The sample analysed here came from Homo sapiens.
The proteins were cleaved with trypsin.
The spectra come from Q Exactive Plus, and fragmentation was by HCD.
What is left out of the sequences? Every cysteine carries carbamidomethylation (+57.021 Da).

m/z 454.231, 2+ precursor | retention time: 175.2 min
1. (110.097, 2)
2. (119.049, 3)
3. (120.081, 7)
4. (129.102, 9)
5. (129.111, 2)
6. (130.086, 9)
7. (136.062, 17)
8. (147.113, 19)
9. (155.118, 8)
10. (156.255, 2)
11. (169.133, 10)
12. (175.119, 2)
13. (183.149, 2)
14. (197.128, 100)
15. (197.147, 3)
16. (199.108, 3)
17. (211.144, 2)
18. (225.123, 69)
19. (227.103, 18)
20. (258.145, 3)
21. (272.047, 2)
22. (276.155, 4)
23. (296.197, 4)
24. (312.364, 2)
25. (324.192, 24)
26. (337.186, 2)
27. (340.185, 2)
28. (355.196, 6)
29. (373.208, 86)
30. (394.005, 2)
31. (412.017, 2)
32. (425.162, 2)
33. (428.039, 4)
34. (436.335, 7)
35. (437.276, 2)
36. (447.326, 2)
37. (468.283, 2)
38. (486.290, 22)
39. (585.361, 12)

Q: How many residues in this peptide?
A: The peptide is 7 residues long.

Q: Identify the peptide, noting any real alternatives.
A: (ac)-S(ph)LVIPEK
Confidence in the match: 0.99

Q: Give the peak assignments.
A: y1 +K at 147.113; y2 +E at 276.155; y3 +P at 373.208; y4 +I at 486.290; y5 +V at 585.361; y1-H2O at 129.102; y1-NH3 at 130.086; y2-H2O at 258.145; y3-H2O at 355.196; y4-H2O at 468.283; b2-H3PO4 at 225.123; b3-H3PO4 at 324.192; b4-H3PO4 at 437.276; int. IP-CO at 183.149; int. PE-CO at 199.108; int. IP at 211.144; int. PE at 227.103; int. IPE at 340.185

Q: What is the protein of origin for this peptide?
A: Small ribosomal subunit protein uS13 (RPS18, P62269), residues 2 to 8.

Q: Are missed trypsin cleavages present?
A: The peptide contains none.

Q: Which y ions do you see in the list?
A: y1, y2, y3, y4 and y5.

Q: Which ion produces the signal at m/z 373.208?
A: The peak at m/z 373.208 comes from y3, that is, the last 3 residues (PEK), charge 1+.